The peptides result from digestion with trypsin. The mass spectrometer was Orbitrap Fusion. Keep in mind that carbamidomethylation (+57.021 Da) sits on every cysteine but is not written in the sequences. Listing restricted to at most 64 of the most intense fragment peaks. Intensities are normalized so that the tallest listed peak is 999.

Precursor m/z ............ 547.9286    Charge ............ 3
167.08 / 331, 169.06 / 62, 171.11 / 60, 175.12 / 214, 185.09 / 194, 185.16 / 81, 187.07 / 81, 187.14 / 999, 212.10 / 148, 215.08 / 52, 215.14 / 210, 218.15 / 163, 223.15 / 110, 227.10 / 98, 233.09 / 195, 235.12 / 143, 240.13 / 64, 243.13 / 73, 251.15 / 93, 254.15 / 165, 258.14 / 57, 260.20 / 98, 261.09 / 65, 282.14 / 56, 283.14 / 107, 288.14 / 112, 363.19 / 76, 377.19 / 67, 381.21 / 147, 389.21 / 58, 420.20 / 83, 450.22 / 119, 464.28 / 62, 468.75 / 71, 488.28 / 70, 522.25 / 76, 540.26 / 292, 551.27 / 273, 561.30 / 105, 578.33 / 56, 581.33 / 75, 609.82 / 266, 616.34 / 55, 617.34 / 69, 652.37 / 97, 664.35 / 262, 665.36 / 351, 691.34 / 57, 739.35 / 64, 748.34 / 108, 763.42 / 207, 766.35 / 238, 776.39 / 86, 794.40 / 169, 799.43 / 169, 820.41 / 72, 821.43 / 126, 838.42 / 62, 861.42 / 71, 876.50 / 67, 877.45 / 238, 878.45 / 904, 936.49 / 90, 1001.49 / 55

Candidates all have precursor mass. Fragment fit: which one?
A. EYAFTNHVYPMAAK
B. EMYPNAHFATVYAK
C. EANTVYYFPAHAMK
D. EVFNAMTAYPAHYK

Pick B, EMYPNAHFATVYAK. b and y ions that find a matching peak: 2 for A, 11 for B, 1 for C and 1 for D.

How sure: 0.99
Fragment ions:
218.15	y2
233.09	a2
261.09	b2
381.21	y3
468.75	y8++
581.33	y5
609.82	y11++
652.37	y6
691.34	y12++
748.34	b13++
799.43	y7
936.49	y8